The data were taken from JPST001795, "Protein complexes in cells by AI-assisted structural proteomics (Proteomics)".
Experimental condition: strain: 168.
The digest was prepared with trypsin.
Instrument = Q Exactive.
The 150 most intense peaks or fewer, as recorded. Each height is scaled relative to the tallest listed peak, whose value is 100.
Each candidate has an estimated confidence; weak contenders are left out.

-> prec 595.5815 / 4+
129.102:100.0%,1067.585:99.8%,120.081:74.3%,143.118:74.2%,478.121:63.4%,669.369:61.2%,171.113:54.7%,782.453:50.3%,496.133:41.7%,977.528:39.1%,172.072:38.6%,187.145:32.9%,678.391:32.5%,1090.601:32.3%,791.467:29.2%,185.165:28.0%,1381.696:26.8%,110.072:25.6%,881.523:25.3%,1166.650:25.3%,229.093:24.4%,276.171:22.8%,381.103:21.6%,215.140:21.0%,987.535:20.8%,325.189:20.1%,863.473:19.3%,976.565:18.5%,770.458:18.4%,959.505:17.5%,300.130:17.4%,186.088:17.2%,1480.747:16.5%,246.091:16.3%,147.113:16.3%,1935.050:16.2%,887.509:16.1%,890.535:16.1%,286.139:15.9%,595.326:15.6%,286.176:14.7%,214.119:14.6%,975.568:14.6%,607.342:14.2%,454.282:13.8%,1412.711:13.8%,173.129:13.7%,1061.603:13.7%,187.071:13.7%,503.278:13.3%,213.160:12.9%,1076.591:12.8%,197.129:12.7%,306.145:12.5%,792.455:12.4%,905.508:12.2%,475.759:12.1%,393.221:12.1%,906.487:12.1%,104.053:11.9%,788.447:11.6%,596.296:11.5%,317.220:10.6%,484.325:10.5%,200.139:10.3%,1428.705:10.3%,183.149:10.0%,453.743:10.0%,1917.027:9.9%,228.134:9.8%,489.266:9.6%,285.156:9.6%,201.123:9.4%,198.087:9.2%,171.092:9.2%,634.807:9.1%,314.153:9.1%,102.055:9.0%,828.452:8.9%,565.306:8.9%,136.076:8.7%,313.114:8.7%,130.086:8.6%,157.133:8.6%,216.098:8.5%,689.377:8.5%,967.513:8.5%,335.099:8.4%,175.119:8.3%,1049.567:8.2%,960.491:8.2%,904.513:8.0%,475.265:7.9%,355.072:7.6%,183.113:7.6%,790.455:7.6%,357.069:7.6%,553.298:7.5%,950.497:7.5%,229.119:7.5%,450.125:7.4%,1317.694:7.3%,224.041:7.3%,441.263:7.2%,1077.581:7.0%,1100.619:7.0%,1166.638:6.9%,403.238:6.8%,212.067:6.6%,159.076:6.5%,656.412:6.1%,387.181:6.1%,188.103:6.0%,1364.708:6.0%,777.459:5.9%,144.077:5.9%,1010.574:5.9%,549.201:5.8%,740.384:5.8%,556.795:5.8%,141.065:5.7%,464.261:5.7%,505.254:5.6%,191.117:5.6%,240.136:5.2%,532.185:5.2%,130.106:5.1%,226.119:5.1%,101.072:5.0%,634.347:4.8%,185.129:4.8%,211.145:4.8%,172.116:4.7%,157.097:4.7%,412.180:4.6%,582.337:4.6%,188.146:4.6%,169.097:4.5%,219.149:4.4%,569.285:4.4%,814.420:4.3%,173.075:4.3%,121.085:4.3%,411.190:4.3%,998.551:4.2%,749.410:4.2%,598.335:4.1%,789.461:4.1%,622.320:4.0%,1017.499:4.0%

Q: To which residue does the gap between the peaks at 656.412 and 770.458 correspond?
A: The interval measures 114.046 and matches asparagine (N), residue mass 114.043.

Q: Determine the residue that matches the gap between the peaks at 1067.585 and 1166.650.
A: The spacing comes out at 99.065. That corresponds to valine (V), residue mass 99.068.

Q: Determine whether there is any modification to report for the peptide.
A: No reportable modification.

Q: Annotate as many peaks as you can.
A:
* 129.102 = y1-18
* 1067.585 = y10
* 120.081 = imm. F
* 143.118 = a2
* 669.369 = y6
* 171.113 = b2
* 782.453 = y7
* 110.072 = imm. H
* 881.523 = y8
* 1166.650 = y11
* 325.189 = internal-PIN
* 770.458 = b7
* 147.113 = y1
* 286.139 = internal-VGE
* 454.282 = y4
* 317.220 = y3
* 1917.027 = y18-17
* 102.055 = imm. E
* 565.306 = y5-17
* 130.086 = y1-17
* 967.513 = y18^2
* 1049.567 = y10-18
* 553.298 = internal-PINLD
* 441.263 = y8^2
* 656.412 = b6
* 1364.708 = y13-17
* 1010.574 = y9
* 740.384 = y14-17^2
* 130.106 = y1-18 isotope
* 101.072 = imm. Q
* 634.347 = y12^2
* 172.116 = b2 isotope
* 582.337 = y5
* 121.085 = imm. F isotope
* 598.335 = b11-18^2

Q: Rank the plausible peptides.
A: VAFKPINLDNTVGEVLSQHGLK (99%)